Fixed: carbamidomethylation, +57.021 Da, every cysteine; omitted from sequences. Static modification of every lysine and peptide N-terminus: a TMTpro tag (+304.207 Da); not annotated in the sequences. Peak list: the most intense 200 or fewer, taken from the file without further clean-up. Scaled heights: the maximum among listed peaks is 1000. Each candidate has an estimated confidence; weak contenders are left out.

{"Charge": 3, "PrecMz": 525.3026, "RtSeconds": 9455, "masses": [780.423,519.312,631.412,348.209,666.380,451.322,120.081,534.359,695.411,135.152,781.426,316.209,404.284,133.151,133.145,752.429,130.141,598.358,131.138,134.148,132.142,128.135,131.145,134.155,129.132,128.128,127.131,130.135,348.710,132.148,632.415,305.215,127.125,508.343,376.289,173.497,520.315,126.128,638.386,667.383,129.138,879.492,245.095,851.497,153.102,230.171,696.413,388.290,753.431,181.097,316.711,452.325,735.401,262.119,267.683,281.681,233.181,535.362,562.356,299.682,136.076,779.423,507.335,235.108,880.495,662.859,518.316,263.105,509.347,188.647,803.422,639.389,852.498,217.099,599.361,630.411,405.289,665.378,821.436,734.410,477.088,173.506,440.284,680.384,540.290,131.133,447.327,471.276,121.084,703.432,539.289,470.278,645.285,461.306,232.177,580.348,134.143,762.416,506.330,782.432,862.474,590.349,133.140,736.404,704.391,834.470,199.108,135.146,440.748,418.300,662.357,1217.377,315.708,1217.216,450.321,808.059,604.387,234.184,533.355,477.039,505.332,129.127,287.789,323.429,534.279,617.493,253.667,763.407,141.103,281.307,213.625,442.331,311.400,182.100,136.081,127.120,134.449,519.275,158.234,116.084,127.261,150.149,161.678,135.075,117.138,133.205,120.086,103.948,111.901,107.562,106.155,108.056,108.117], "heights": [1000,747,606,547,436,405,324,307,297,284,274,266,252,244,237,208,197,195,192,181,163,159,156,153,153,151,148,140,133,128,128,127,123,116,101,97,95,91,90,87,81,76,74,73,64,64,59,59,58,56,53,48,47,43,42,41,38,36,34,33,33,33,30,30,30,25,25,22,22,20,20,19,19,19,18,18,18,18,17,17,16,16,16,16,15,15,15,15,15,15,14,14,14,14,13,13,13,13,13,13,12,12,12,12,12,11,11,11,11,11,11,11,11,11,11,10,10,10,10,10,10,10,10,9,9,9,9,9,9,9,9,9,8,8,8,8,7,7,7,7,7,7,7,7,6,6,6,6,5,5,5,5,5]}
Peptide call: VDFNVPM(+15.99)K (confidence 0.99)
Matched intensity: 87%
Bonds covered: 7 of 7
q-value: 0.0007
Observed mass: 1572.886 Da
Peak annotations:
780.423,b4+
519.312,b2+
631.412,y3-CH4SO+
348.209,y3++
666.380,b3+
451.322,y1+
120.081,imm F
534.359,y2-CH4SO+
695.411,y3+
135.152,tag reporter
781.426,b4+ isotope
316.209,y3-CH4SO++
404.284,b1+
133.151,tag reporter
133.145,tag reporter
752.429,a4+
130.141,tag reporter
598.358,y2+
131.138,tag reporter
134.148,tag reporter
132.142,tag reporter
128.135,tag reporter
131.145,tag reporter
134.155,tag reporter
129.132,tag reporter
128.128,tag reporter
127.131,tag reporter
130.135,tag reporter
348.710,y3++ isotope
132.148,tag reporter
632.415,y3-CH4SO+ isotope
305.215,cleaved tag
127.125,tag reporter
376.289,a1+
520.315,b2+ isotope
126.128,tag reporter
638.386,a3+
667.383,b3+ isotope
129.138,tag reporter
879.492,b5+
245.095,internal PM(+15.99)
851.497,a5+
696.413,y3+ isotope
753.431,a4+ isotope
316.711,y3-CH4SO++ isotope
452.325,y1+ isotope
262.119,internal FN
267.683,y2-CH4SO++
535.362,y2-CH4SO+ isotope
299.682,y2++
235.108,internal DF-CO
880.495,b5+ isotope
263.105,internal DF
639.389,a3+ isotope
852.498,a5+ isotope
599.361,y2+ isotope
405.289,b1+ isotope
131.133,tag reporter
121.084,imm F isotope
580.348,y2-H2O+
134.143,tag reporter
762.416,b4-H2O+
782.432,b4+ 2nd isotope
862.474,b5-NH3+
133.140,tag reporter
135.146,tag reporter
129.127,tag reporter
127.120,tag reporter

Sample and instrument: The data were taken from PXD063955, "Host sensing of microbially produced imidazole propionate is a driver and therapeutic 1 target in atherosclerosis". The biological source of the sample is Mus musculus. The peptides result from digestion with trypsin. The mass spectrometer used was Orbitrap Fusion, with HCD as the fragmentation method.